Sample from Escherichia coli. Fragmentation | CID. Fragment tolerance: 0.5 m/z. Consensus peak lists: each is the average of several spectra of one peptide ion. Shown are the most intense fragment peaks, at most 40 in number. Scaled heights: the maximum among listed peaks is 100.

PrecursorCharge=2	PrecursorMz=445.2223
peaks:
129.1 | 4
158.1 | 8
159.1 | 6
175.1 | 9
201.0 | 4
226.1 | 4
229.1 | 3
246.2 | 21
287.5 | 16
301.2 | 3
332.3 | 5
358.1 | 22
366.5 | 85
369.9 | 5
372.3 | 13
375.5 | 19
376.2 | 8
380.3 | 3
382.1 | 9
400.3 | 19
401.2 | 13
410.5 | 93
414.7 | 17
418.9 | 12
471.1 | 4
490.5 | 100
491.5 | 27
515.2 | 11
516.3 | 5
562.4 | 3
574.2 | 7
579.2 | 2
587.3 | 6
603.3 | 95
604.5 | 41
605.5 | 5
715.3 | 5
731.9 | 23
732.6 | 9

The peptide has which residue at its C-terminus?
Arginine, symbol R.

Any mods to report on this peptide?
Nope.

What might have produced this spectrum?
{"ASQLDEAR": "99%"}

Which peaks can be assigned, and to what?
mz,ion
490.5,y4
603.3,y5
366.5,y6^2
491.5,y4 iso1
246.2,y2
400.3,b4
372.3,a4
515.2,b5
175.1,y1
382.1,b4-18
158.1,y1-17
516.3,b5 iso1
715.3,b7
229.1,y2-17

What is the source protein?
4-hydroxy-3-methylbut-2-en-1-yl diphosphate synthase (flavodoxin) (ispG, P62620), residues 356 to 363.

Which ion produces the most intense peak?
The ion y4 accounts for m/z 490.5: the last 4 residues (DEAR), charge 1+.